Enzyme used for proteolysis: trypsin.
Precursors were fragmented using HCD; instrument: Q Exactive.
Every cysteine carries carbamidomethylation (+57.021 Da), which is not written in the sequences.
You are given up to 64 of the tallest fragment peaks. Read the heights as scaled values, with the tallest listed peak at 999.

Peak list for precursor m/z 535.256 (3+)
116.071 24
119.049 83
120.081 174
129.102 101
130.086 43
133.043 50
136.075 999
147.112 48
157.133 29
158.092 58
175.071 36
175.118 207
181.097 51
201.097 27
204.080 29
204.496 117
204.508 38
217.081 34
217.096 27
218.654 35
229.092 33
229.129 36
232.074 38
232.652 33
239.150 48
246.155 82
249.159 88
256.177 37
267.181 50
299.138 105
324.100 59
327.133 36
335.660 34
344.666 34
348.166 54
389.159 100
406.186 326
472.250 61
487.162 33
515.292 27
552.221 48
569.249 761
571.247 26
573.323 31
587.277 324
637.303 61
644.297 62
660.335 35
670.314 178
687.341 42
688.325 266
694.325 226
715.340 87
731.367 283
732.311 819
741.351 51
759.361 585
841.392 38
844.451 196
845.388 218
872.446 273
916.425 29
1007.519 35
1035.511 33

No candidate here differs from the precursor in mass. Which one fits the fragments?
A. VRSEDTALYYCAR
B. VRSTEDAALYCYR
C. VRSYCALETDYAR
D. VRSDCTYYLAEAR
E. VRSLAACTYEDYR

Option: A; peptide: VRSEDTALYYCAR. Matched b and y ions per candidate: 15 for A, 8 for B, 3 for C, 3 for D and 2 for E.

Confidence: 99%
Fragment assignments: 136.075 immonium Y | 732.311 y5 | 569.249 y4 | 759.361 b7 | 406.186 y3 | 587.277 b5 | 731.367 a7 | 872.446 b8 | 688.325 b6 | 845.388 y6 | 175.118 y1 | 844.451 a8 | 670.314 b6-H2O | 120.081 b2-NH3(2+) | 299.138 int. YY-CO | 389.159 y3-NH3 | 246.155 y2 | 472.250 b4 | 324.100 int. YC | 158.092 y1-NH3 | 741.351 b7-H2O | 133.043 immonium C(cam) | 552.221 y4-NH3 | 239.150 b2-NH3 | 232.074 int. CA | 256.177 b2 | 327.133 int. YY | 229.129 y2-NH3 | 660.335 a6 | 1007.519 a9 | 217.081 int. SE | 335.660 b6-H2O(2+) | 344.666 b6(2+) | 1035.511 b9 | 487.162 int. YYC | 204.080 int. CA-CO | 916.425 y7